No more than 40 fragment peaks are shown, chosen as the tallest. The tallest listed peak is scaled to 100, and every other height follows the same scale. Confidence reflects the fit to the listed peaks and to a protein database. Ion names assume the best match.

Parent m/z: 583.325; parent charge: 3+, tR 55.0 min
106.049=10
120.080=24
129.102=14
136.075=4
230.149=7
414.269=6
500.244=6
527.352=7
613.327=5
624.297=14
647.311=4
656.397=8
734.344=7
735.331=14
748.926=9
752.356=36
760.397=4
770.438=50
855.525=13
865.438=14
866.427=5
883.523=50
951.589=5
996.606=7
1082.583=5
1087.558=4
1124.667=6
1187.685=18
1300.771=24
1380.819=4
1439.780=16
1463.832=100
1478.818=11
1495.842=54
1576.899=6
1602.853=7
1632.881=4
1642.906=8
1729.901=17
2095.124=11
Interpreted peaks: 106.049 -> y(1)+ +S, 624.297 -> y(5)+, 752.356 -> y(6)+ +Q, 865.438 -> y(7)+ +I, 230.149 -> b(2)+ +TK, 414.269 -> b(4)+ +AI, 527.352 -> b(5)+ +I, 656.397 -> b(6)+ +E, 770.438 -> b(7)+ +N, 883.523 -> b(8)+ +L, 996.606 -> b(9)+ +I, 1124.667 -> b(10)+ +Q, 1380.819 -> b(12)+ +KQ, 1495.842 -> b(13)+ +D, 1642.906 -> b(14)+ +F, 734.344 -> y(6)-H2O+, 735.331 -> y(6)-NH3+, 1478.818 -> b(13)-NH3+, 855.525 -> a(8)+, 500.244 -> internal QKQD, 120.080 -> immonium F
Suggested sequence: TKAIIENLIQKQDFS (very strong, 98%)
PTMs: none
Intensity explained: 57%
Bond coverage: 11 of 14
Residues whose order the peaks leave open: T1-K2, A3-I4, K11-Q12
Probably co-isolated: DGIYIINLKRTWEK/3 at m/z 583.66, with 1187.685 -> y(9)+, 1300.771 -> y(10)+, 1463.832 -> y(11)+, 1602.853 -> b(13)+

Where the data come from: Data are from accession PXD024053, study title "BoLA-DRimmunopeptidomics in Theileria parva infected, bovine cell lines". Taxon: Bos taurus. No protease was used to prepare these peptides.